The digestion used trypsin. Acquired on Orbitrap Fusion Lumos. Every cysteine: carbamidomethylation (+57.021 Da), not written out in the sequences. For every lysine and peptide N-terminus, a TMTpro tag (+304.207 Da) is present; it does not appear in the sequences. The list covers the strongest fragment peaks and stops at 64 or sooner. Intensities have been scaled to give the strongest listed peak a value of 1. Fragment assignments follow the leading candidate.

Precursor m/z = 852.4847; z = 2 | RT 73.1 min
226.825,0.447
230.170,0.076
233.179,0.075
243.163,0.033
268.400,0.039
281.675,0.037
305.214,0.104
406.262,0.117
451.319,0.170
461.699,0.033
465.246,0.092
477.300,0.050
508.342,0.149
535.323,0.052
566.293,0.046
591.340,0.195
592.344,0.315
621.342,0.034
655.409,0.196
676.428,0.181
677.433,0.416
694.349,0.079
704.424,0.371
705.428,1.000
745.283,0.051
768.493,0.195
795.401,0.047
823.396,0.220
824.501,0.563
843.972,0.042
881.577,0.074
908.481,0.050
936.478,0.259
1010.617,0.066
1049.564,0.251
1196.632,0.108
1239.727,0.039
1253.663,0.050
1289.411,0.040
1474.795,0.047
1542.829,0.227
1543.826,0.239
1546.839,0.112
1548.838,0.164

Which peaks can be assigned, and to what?
- tag ion, 305.21
- y1, 451.32
- b1, 465.25
- y2, 508.34
- b2, 566.29
- y3, 655.41
- b3, 694.35
- y4, 768.49
- a4, 795.40
- b4, 823.40
- precursor-NH3^2, 843.97
- y5, 881.58
- a5, 908.48
- b5, 936.48
- y6, 1010.62
- b6, 1049.56
- b7, 1196.63
- y8, 1239.73
- b8, 1253.66

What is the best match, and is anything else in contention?
CTQELLFGK
Estimated confidence: 99%

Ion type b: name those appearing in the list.
b1, b2, b3, b4, b5, b6, b7 and b8.

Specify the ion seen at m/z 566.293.
m/z: 566.293 | Ion: b2 | Description: the first 2 residues (CT), charge 1+

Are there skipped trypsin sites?
No missed sites.